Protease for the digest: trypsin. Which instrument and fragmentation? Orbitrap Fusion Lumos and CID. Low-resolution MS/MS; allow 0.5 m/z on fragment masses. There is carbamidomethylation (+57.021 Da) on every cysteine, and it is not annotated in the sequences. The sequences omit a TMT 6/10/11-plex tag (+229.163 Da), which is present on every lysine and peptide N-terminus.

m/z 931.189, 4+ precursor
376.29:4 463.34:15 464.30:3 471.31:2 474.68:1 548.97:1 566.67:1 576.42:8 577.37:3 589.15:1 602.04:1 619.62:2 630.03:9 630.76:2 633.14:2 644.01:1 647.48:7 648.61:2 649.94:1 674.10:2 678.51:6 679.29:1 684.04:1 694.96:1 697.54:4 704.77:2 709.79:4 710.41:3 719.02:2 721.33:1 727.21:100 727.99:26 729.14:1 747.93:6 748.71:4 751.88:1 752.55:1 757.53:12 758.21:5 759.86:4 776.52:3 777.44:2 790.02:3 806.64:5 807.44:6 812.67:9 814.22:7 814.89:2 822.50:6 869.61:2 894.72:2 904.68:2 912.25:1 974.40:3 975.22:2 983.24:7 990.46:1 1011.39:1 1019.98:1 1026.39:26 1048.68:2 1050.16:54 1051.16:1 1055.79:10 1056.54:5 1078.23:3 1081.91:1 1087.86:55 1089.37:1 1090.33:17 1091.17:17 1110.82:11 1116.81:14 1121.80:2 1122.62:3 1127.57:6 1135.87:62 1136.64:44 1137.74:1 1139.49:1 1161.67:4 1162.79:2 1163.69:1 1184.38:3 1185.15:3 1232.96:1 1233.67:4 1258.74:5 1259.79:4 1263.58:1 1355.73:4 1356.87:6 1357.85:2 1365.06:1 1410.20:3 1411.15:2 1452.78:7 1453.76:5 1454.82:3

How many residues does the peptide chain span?
It contains 27 residues.

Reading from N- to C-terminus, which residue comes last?
That is lysine (K).

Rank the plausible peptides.
TLTHEHLAMTFDCCYCPPPPCQEAISK
ID confidence: almost certain, 99%
Alternative assignments: none

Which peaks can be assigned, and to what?
mz,ion
376.29,y1
463.34,y2
576.42,y3
647.48,y4
776.52,y5
1161.67,y8
1258.74,y9
630.03,y9²⁺
1355.73,y10
678.51,y10²⁺
1452.78,y11
727.21,y11²⁺
1055.79,b15²⁺
1135.87,b16²⁺
757.53,b16³⁺
464.30,y2+i
577.37,y3+i
648.61,y4+i
777.44,y5+i
1162.79,y8+i
1259.79,y9+i
1453.76,y11+i

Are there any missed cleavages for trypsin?
Zero.

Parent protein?
N-acetyltaurine hydrolase (PTER, Q96BW5), residues 23 to 49.

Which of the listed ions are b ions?
b15 and b16.

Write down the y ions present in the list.
y1, y2, y3, y4, y5, y8, y9, y10 and y11.